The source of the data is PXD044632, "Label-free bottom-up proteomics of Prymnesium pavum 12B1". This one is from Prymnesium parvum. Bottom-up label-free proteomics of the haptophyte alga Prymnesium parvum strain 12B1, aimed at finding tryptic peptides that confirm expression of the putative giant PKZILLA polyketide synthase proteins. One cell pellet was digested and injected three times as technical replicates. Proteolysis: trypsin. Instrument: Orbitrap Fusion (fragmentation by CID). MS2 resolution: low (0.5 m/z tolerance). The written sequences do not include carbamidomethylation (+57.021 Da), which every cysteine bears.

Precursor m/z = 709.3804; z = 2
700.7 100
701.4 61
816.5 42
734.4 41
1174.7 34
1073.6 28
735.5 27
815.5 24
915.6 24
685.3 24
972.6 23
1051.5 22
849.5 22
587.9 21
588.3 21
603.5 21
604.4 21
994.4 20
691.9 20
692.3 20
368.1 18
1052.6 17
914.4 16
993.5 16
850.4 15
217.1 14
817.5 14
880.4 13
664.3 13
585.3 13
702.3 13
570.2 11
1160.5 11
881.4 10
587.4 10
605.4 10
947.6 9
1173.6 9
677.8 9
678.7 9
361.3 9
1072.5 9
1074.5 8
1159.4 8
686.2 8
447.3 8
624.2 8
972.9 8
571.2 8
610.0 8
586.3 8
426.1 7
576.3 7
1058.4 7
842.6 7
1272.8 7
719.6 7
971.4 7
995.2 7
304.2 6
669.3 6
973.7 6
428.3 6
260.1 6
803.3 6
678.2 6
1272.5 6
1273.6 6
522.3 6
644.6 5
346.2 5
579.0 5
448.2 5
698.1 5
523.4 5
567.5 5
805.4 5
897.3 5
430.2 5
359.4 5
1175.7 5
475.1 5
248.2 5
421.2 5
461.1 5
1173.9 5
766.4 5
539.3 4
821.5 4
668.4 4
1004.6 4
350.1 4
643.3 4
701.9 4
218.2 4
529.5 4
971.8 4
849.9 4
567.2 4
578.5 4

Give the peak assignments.
248.2: y2 +TK, 361.3: y3 +L, 914.4: y8, 971.8: y9 +G, 1072.5: y10 +T, 1173.6: y11 +T, 587.4: y11 2+, 346.2: b3 +MLT, 447.3: b4 +T, 217.1: a2, 603.5: y5 or b6, 815.5: y7 or b8, 700.7: precursor-H2O 2+

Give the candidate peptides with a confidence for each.
  MLTTGVDPEILTK (confidence 99%)

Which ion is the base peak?
m/z 700.7 is identified as precursor-H2O 2+, representing the whole peptide after loss of water.

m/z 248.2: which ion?
The signal at m/z 248.2 is annotated y2: the last 2 residues (TK), charge 1+.

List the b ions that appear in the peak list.
b3 and b4.

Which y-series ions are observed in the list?
y2, y3, y8, y9, y10 and y11.